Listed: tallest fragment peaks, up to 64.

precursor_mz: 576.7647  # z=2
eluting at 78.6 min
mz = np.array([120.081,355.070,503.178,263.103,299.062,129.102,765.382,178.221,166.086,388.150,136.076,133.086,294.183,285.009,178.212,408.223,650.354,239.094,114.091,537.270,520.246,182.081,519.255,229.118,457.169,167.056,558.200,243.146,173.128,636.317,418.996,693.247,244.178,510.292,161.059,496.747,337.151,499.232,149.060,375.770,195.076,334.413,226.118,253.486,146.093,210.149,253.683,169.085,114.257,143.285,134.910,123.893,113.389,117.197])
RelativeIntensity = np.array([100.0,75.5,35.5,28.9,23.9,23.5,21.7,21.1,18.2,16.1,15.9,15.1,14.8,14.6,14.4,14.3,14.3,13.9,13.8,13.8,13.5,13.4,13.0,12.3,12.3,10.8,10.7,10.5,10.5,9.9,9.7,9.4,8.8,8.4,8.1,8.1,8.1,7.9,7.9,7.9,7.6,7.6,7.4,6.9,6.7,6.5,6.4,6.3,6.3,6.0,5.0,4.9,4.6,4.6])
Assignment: [-17.0265]-QEFDLENKF (0.99)
Modified residues: cyclisation to pyroglutamate on the N-terminus; Molecular formula: C53H73N11O18; Theoretical neutral mass: 1151.5135 Da; Intensity explained: 34%; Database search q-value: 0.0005; Protein match: Phosphoglucomutase-like protein 5 (PGM5, Q15124); Residues: 178-186; Species: Homo sapiens; Measured neutral mass: 1151.515 Da; Stretches of unproven order: Q1-F3
Marked peaks: [(120.081, "immonium F"), (166.086, "y1"), (294.183, "y2"), (388.150, "b3"), (408.223, "y3"), (503.178, "b4"), (519.255, "y4-H2O"), (520.246, "y4-NH3"), (537.270, "y4"), (650.354, "y5"), (765.382, "y6")]

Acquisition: The sample analysed here came from Homo sapiens. The peptides under study were measured in the absence of a protease digestion step. These are HCD spectra acquired on Orbitrap Fusion Lumos.